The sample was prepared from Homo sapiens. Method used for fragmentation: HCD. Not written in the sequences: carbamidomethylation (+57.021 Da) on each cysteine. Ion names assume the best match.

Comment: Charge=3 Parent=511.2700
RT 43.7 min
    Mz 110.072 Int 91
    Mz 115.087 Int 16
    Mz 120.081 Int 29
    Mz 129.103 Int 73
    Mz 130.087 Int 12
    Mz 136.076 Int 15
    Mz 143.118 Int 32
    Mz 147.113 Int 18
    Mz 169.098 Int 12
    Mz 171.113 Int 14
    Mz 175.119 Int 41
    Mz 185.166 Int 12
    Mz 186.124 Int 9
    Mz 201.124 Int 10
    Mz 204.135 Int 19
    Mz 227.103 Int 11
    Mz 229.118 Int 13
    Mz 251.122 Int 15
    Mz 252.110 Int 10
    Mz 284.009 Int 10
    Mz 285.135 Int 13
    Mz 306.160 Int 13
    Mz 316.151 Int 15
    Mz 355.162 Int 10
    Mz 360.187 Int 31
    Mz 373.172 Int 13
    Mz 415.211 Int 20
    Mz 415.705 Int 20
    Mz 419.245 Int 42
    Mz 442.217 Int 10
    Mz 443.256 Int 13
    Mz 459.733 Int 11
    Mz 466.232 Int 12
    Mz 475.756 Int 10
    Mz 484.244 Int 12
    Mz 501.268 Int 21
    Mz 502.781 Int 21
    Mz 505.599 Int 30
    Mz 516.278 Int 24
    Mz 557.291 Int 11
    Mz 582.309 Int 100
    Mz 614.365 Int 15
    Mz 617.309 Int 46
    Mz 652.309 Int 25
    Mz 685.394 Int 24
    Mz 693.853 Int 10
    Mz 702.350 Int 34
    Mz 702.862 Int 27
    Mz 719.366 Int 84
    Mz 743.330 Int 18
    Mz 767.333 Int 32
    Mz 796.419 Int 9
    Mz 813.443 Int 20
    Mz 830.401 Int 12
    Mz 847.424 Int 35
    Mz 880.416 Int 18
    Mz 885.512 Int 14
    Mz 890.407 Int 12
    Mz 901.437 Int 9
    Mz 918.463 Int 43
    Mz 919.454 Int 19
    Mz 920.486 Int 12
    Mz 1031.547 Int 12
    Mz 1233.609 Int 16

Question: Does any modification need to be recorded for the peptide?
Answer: No, nothing to report.

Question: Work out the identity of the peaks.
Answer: y1 +R = 175.119 | y2 +M = 306.160 | y3 +L = 419.245 | y4 +Y = 582.309 | y5 +H = 719.366 | y5(2+) = 360.187 | y6 +Q = 847.424 | y7 +A = 918.463 | y7(2+) = 459.733 | y8 +L = 1031.547 | y8(2+) = 516.278 | y10 +SD = 1233.609 | y10(2+) = 617.309 | b2 +KG = 186.124 | b5 +ISD = 501.268 | b7 +LA = 685.394 | b8 +Q = 813.443 | b9(2+) +H = 475.756 | b10(2+) +Y = 557.291 | y6-NH3 = 830.401 | y6-NH3(2+) = 415.705 | y7-NH3 = 901.437 | y12-NH3(2+) = 693.853 | b2-NH3 = 169.098 | b5-NH3 = 484.244 | b8-NH3 = 796.419 | precursor-NH3(3+) = 505.599 | int. GI-CO = 143.118 | int. GI = 171.113 | int. IS = 201.124 | int. DL = 229.118 | int. ISD = 316.151 | int. GISD = 373.172 | imm H = 110.072 | imm Y = 136.076

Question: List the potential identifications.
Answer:
1. KGISDLAQHYLMR	0.90

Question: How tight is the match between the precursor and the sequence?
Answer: The mass error is -6.2 ppm, as the calculated m/z is 511.2732.

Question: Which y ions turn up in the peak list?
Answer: y1, y2, y3, y4, y5, y6, y7, y8 and y10.

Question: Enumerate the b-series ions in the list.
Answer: b2, b5, b7, b8, b9 and b10.